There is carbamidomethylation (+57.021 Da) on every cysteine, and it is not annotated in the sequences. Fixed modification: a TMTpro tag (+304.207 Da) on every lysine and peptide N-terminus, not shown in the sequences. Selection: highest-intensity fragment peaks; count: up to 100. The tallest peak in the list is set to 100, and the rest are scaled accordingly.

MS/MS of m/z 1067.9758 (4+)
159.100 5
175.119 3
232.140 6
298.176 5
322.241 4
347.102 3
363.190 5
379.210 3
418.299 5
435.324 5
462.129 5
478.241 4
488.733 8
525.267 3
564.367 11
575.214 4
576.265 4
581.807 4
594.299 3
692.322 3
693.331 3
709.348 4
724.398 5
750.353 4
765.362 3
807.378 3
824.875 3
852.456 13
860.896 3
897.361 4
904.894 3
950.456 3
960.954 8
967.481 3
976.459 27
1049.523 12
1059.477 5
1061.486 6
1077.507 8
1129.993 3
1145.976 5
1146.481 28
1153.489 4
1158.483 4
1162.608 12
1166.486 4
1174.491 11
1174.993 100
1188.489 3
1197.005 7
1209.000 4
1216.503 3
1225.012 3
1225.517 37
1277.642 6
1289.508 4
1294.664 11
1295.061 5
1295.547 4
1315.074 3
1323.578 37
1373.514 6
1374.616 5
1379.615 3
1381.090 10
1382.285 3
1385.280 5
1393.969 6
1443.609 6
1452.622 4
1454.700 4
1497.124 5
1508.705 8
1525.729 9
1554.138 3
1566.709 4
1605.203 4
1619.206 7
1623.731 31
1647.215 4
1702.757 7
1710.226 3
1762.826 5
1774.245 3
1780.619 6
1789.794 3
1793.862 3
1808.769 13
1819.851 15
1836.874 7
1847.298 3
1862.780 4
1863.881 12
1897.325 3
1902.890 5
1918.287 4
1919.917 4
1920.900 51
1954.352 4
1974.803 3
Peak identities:
159.10: z1
175.12: y1
232.14: y2
298.18: int(PVT)
347.10: int(DCA)
363.19: z3
379.21: y3
418.30: b1
435.32: c1
462.13: int(DCAD)
478.24: z4+H
488.73: y10^2+
564.37: c2
594.30: y5
692.32: z6
693.33: z6+H
724.40: c3
750.35: z7+H
765.36: y7
807.38: z8+H
824.88: y16^2+
852.46: c4
904.89: y17^2+
950.46: b5
967.48: c5
976.46: y10
1049.52: b6
1061.49: z11
1077.51: y11
1162.61: b7
1166.49: y22-NH3^2+
1174.99: y22^2+
1216.50: y23-H2O^2+
1225.52: y23^2+
1277.64: b8
1294.66: c8
1315.07: y25-NH3^2+
1323.58: y25^2+
1381.09: y26^2+
1452.62: y14
1454.70: c9
1508.71: b10
1525.73: c10
1554.14: y29^2+
1623.73: b11
1808.77: y17
1819.85: b13
1836.87: c13
1902.89: b14-H2O
1918.29: z35^2+
1920.90: b14
Top candidate: IECQDVLDCADPVTPPGECCPVCSQTPGGGNTNFGR (secure)
Mods: only the fixed ones
Chemical formula: C168[13C]7H275N49[15N]2O63S5
Mass error: +1.9 ppm
Bond coverage: 24 of 35
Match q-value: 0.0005
Protein match: Collagen alpha-2(V) chain (COL5A2, P05997)
Residues: 74-109
Neutral mass: 4267.874 Da
Order not fixed by the main ion series: P12-V13, P15-C19, P21-V22, C23-Q25, P27-G29, T32-N33

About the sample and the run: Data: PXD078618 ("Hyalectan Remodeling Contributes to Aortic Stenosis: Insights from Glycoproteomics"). The specimen is from Homo sapiens. Guanidine HCl extracts of valve leaflets; reduction, alkylation, trypsin/LysC digestion, C18 cleanup, TMTpro 16plex labelling, HILIC-Z glycopeptide enrichment into 16 fractions; nanoLC C18 on Orbitrap Ascend with HCD-alt-EThcD. Recorded for this sample: material: aortic valve leaflet; extract: guanidine HCl extract, glycopeptide enriched (HILIC-Z); multiplexed groups: control valve, noncalcified and calcified regions of diseased valve, pooled reference. Proteolytic enzyme: trypsin. Spectra were acquired by EThcD fragmentation; the instrument was Orbitrap Ascend.